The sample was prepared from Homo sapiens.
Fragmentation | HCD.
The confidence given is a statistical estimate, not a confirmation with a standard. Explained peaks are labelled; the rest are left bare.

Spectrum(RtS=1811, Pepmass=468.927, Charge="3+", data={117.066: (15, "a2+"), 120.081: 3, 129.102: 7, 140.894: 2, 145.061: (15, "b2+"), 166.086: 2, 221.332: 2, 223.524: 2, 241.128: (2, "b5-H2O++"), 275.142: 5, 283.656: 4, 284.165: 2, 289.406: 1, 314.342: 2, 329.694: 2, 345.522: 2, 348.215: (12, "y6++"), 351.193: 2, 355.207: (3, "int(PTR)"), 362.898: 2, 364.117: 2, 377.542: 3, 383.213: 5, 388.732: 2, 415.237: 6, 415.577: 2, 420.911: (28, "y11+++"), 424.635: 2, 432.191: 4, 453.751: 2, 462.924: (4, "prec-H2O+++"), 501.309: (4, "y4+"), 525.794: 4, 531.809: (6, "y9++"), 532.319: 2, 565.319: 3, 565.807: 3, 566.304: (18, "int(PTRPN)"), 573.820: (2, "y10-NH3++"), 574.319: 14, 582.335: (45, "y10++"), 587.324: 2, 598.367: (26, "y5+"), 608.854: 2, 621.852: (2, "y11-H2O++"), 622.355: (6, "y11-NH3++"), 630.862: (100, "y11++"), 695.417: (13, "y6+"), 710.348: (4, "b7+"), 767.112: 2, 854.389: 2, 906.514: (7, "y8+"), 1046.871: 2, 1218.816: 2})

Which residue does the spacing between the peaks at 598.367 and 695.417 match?
The spacing comes out at 97.050. That corresponds to proline (P), residue mass 97.053.

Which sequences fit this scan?
1) GSPTRPNPPVRNL (prob. 0.99)